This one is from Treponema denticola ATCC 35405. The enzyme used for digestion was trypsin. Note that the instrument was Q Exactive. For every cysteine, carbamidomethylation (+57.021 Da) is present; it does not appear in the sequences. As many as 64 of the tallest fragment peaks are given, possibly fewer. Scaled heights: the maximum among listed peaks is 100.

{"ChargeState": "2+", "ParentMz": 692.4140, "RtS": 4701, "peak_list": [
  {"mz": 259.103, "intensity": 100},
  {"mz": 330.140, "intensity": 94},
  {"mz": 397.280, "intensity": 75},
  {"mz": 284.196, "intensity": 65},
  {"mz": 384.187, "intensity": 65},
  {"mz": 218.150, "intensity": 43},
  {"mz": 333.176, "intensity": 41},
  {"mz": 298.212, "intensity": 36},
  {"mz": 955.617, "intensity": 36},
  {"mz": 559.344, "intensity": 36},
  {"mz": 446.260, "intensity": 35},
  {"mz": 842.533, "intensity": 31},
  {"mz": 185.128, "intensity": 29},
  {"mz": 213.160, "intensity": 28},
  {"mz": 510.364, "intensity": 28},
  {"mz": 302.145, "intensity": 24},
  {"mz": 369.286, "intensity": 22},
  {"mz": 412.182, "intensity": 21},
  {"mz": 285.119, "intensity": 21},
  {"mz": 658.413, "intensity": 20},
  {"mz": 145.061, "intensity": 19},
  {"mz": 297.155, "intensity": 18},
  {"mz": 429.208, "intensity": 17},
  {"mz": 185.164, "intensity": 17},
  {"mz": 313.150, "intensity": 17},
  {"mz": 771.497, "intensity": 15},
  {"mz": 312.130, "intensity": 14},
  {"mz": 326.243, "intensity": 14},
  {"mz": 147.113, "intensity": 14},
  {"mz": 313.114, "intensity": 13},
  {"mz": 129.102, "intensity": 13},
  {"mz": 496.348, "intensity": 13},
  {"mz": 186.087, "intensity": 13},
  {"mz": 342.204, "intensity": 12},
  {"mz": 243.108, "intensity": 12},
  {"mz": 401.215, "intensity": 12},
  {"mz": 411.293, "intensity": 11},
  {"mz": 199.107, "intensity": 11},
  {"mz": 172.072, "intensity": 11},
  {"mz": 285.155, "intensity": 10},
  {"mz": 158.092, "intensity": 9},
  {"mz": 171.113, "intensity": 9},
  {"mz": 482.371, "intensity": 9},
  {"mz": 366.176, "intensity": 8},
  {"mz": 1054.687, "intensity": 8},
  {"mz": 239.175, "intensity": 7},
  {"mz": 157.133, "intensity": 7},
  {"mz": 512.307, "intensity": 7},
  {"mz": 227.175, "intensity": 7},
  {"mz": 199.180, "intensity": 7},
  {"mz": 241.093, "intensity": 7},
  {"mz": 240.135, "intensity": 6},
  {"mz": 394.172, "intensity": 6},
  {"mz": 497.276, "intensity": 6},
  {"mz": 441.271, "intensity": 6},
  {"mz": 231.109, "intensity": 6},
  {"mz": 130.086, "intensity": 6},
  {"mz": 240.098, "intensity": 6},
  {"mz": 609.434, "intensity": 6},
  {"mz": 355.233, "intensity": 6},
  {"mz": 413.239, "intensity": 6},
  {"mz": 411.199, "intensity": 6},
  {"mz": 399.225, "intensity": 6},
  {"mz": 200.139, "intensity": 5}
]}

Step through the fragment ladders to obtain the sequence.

The precursor at m/z 692.4140, charge 2+, has a neutral mass of 1382.813 Da.

y series, read from the C-terminus, starting from water plus a proton (19.018):
y1 147.113: +128.095 = K
y2 218.150: +71.037 = A
y3 333.176: +115.026 = D
y4 446.260: +113.084 = L/I
y5 559.344: +113.084 = L/I
y6 658.413: +99.069 = V
y7 771.497: +113.084 = L/I
y8 842.533: +71.036 = A
y9 955.617: +113.084 = L/I
y10 1054.687: +99.070 = V
Between the last y ion and the whole peptide (MH+): 329.13 = a gap, not read here

Stepping through the b ions from the N-terminus, beginning from a proton (1.007):
b2 145.061: +144.054 = a mass that would fit G + S
b3 259.103: +114.042 = N
b4 330.140: +71.037 = A
b5 429.208: +99.068 = V

The steps fix (144.054 Da)NAVLALVLLDAK, where a mass stands for residues that they leave open. L is written for L/I.

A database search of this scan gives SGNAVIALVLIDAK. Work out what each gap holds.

The gap of 144.054 is SG, calculated 144.053.
Peptide mass: 1382.813 Da (calculated).

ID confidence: very high
Assignments: y1-H2O = 129.102, y1-NH3 = 130.086, b2 = 145.061, y1 = 147.113, internal IA-CO = 157.133, internal NA-CO = 158.092, internal AV = 171.113, internal GN = 172.072, internal IA = 185.128, internal VI-CO = 185.164, internal NA = 186.087, internal LI-CO = 199.180, y2-H2O = 200.139, internal VI = 213.160, y2 = 218.150, internal LI = 227.175, a3 = 231.109, b3-H2O = 241.093, internal GNA = 243.108, b3 = 259.103, internal AVI = 284.196, internal NAV = 285.155, internal IAL = 298.212, a4 = 302.145, b4-H2O = 312.130, b4-NH3 = 313.114, internal LVL = 326.243, b4 = 330.140, y3 = 333.176, internal LID = 342.204, internal AVIA = 355.233, internal VIAL = 397.280, a5 = 401.215, b5-H2O = 411.199, b5-NH3 = 412.182, internal LIDA = 413.239, b5 = 429.208, internal VLID = 441.271, y4 = 446.260, y5 = 559.344, y6 = 658.413, y7 = 771.497, y8 = 842.533, y9 = 955.617, y10 = 1054.687